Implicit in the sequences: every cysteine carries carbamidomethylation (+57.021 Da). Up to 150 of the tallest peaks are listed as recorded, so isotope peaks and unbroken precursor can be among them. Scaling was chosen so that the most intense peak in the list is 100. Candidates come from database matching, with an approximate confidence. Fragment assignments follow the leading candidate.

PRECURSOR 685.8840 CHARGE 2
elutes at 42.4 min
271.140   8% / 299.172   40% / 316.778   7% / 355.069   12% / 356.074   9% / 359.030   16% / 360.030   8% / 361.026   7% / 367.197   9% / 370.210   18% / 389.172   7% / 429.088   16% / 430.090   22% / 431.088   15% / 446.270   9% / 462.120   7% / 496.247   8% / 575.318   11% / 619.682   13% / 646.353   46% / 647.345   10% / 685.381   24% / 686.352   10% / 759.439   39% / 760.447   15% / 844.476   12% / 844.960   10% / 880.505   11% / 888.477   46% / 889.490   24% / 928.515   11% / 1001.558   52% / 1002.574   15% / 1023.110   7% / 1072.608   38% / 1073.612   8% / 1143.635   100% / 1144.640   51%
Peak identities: 446.270 = y4; 575.318 = y5 +E; 646.353 = y6 +A; 759.439 = y7 +I; 888.477 = y8 +E; 1001.558 = y9 +L; 1072.608 = y10 +A; 1143.635 = y11 +A; 299.172 = b3 +VQA; 370.210 = b4 +A; 271.140 = QAA internal; 760.447 = y7 isotope; 1073.612 = y10 isotope; 1144.640 = y11 isotope
First choice: VQAALEIAETGLR (99%)
Modifications: none
Monoisotopic mass: 1369.7565 Da
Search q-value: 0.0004
Observed mass: 1369.753 Da
Specificity: one end was not made by the enzyme
Order not shown by the fragments: V1-Q2, T10-R13

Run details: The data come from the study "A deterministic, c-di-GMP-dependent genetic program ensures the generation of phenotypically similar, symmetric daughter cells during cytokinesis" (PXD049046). Sample organism: Myxococcus xanthus. Proteolysis: trypsin. Precursors were fragmented using HCD; instrument: Orbitrap Exploris 480.